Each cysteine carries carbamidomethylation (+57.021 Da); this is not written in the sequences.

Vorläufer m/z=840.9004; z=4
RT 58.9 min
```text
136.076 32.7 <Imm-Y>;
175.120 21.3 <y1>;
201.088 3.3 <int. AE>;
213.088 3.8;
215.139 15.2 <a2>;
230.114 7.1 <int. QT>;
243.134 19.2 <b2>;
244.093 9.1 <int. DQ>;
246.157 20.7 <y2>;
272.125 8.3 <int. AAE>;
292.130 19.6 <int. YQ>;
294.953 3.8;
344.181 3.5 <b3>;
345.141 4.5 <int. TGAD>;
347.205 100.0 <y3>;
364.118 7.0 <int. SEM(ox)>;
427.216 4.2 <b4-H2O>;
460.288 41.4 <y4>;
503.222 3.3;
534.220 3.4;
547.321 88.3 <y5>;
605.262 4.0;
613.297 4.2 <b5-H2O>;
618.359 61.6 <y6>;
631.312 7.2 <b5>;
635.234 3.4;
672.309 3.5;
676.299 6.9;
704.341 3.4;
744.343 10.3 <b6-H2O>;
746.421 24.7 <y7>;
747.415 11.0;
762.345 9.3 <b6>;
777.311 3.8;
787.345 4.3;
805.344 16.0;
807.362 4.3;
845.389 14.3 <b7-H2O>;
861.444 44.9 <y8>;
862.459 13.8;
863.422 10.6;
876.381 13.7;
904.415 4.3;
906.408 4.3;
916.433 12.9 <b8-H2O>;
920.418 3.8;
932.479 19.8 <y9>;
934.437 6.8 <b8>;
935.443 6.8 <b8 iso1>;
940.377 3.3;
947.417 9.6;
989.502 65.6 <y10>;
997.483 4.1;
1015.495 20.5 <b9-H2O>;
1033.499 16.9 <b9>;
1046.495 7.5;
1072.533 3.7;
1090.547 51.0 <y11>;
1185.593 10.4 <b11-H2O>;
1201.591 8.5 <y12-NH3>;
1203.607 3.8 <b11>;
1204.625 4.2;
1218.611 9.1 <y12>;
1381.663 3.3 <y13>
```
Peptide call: LETTWMTAVGLSEM(ox)AAEAAYQTGADQASITAR (0.99)
Molecular formula: C142H226N38O52S2 | Theoretical neutral mass: 3359.5650 Da | Source protein: Diablo IAP-binding mitochondrial protein (DIABLO, Q9NR28) | Taxon: Homo sapiens | Precursor neutral mass: 3359.572 Da | Stretches of unproven order: L1-E2, T4-W5, T7-A8, G10-L11, S12-A19

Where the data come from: The sample was obtained from Homo sapiens. The digest was prepared with trypsin. Fragmentation type: HCD.